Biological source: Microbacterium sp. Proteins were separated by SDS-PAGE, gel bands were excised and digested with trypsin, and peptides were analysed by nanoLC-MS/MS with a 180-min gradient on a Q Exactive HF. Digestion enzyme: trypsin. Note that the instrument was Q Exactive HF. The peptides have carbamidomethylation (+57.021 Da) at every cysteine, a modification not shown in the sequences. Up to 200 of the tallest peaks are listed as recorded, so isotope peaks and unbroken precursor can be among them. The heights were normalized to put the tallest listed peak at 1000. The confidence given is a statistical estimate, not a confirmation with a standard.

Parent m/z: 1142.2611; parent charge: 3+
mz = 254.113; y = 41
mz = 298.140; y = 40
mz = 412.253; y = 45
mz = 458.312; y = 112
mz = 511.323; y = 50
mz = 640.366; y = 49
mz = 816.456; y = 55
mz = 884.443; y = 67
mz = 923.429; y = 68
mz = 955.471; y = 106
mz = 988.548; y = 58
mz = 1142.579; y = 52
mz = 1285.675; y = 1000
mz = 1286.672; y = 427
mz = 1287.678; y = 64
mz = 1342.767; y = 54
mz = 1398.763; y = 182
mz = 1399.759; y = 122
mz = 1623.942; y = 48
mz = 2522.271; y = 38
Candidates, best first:
1. VVGAALEEDAPWGDLTSTTLLPAEATATADLVAR 90%
Modifications: none
Chemical formula: C150H242N38O53
Theoretical neutral mass: 3423.7409 Da
Precursor mass error: +6.0 ppm
Intensity explained: 87%
Bond coverage: 9 of 33
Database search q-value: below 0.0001
Residues whose order the peaks leave open: V1-L6, E8-D9, P11-L20, P22-E24, A25-T26, A27-D30, L31-R34
Explained peaks:
ion	m/z
y4	458.312
y8	816.456
y10 +AT	988.548
y13 +PAE	1285.675
y14 +L	1398.763
b6	511.323
b7 +E	640.366
b9 +ED	884.443
b10 +A	955.471
internal-PAE	298.140
y13 M+1	1286.672
y13 M+2	1287.678
y14 M+1	1399.759